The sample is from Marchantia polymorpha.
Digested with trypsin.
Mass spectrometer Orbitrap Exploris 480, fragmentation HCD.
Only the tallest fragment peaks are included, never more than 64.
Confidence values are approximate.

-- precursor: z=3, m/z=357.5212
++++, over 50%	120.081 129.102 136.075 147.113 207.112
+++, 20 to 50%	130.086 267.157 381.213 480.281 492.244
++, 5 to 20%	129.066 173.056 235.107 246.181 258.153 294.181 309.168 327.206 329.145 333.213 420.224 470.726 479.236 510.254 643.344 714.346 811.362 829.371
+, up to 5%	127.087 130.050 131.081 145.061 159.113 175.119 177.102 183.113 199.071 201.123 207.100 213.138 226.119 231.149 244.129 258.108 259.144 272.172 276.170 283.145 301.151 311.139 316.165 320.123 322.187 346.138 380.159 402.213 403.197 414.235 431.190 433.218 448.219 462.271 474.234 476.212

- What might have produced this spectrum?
  LKN(+0.98)GFESFK - 0.99

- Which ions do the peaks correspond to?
  y1 +K = 147.11, y2 +F = 294.18, y3 +S = 381.21, y4 +E = 510.25, y6 +GF = 714.35, y7 +N(+0.98) = 829.37, y8^2 +K = 479.24, b4 = 414.24, y1-18 = 129.10, y1-17 = 130.09, y2-18 = 276.17, y4-18 = 492.24, y7-18 = 811.36, y8-17^2 = 470.73, KN(+0.98)G internal = 301.15, N(+0.98)GF internal = 320.12, KN(+0.98)GF internal = 448.22, F immonium = 120.08

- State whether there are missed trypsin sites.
  1 left uncut: after K2.

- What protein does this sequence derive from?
  carbonic anhydrase (AXG93_2018s1610, A0A176WDK8), residues 55 to 63; it is shared, with other genes numbering 1.